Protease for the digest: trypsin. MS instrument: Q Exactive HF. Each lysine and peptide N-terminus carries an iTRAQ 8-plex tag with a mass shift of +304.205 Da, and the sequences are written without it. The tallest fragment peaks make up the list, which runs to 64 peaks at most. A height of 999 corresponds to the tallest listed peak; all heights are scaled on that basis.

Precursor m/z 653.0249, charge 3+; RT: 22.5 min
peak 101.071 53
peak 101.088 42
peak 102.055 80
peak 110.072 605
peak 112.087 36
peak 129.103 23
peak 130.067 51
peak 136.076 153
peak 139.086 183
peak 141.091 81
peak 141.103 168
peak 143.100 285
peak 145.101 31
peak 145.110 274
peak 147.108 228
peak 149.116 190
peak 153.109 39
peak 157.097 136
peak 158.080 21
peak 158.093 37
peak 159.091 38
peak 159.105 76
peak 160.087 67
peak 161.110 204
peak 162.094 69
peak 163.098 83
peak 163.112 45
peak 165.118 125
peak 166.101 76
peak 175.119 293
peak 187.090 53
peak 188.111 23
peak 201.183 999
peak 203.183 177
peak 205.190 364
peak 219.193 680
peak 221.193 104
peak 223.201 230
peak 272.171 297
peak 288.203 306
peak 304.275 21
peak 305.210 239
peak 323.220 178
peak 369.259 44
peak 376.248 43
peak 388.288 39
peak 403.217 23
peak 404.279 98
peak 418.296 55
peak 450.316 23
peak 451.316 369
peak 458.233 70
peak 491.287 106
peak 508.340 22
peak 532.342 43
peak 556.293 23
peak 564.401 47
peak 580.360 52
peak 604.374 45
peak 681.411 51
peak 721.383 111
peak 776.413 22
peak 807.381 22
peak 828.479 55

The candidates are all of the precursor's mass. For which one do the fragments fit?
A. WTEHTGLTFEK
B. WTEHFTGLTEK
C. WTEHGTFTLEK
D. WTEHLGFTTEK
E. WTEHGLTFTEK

It's E: WTEHGLTFTEK. The b and y ion matches total 5 for A, 5 for B, 5 for C, 5 for D and 7 for E.

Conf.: 0.99
Peak labels:
102.055 → immonium E
110.072 → immonium H
159.091 → immonium W
305.210 → intact tag
451.316 → y1
458.233 → b5²⁺
491.287 → b1
556.293 → b7-H2O²⁺
580.360 → y2
681.411 → y3
721.383 → b3
828.479 → y4